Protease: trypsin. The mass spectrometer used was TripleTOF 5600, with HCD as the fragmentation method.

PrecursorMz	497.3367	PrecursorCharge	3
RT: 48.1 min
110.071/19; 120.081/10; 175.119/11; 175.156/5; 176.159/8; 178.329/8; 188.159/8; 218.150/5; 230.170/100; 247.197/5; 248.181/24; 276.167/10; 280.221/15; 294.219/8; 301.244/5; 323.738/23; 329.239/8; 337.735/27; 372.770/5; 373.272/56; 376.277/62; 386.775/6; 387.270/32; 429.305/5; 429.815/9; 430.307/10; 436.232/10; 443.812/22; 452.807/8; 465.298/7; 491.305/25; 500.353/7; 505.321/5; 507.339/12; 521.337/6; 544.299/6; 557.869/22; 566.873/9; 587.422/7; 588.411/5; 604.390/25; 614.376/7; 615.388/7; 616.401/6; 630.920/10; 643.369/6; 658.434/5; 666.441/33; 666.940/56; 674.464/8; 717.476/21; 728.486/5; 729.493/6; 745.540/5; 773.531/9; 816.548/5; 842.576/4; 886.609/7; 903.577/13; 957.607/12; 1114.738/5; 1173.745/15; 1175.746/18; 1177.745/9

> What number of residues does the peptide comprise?
Peptide length = 7 residues.

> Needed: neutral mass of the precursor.
(m/z − 1.00728) × 3 = 1488.988 Da.

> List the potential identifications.
[+229.1629]-K[+229.1629]SVLLDK[+229.1629]
How sure: 0.99

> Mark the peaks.
230.170 = cleaved tag, 376.277 = y1, 387.270 = b3++, 337.735 = b2++, 604.390 = y3, 491.305 = y2, 557.869 = b6++, 443.812 = b4++, 717.476 = y4, 903.577 = y6, 773.531 = b3, 674.464 = b2, 294.219 = b1++, 886.609 = b4, 500.353 = b5++, 745.540 = a3, 1114.738 = b6, 816.548 = y5

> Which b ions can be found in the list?
b1, b2, b3, b4, b5 and b6.

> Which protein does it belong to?
Collagen alpha-3(VI) chain (COL6A3, P12111), residues 2466 to 2472.

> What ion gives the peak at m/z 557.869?
mz=557.869; ion=b6++; description=the first 6 residues (KSVLLD), charge 2+